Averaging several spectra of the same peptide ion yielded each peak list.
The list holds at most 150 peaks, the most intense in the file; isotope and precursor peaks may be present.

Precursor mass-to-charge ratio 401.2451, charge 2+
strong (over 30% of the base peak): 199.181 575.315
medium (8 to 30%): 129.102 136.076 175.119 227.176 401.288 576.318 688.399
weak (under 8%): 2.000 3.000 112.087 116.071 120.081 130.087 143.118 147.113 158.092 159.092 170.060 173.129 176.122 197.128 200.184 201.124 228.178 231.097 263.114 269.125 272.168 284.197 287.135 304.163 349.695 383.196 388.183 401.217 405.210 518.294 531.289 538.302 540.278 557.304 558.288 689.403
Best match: LIGLTER 0.99
Modifications: none
Chemical formula: C35H64N10O11
Theoretical neutral mass: 800.4756 Da
Explained intensity: 76%
Bond coverage: 6 of 6
Residues whose order the peaks leave open: none
Assigned peaks: 575.32 [y5] | 199.18 [a2] | 576.32 [y5 13C] | 175.12 [y1] | 688.40 [y6] | 227.18 [b2] | 405.21 [y3] | 200.18 [a2 13C] | 689.40 [y6 13C] | 518.29 [y4] | 388.18 [y3-NH3] | 284.20 [b3] | 558.29 [y5-NH3] | 158.09 [y1-NH3] | 112.09 [imm R-NH3] | 231.10 [internal TE] | 287.14 [y2-NH3] | 557.30 [y5-H2O] | 304.16 [y2] | 228.18 [b2 13C] | 176.12 [y1 13C]

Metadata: Origin (species): Escherichia coli. For these spectra the fragmentation method was HCD.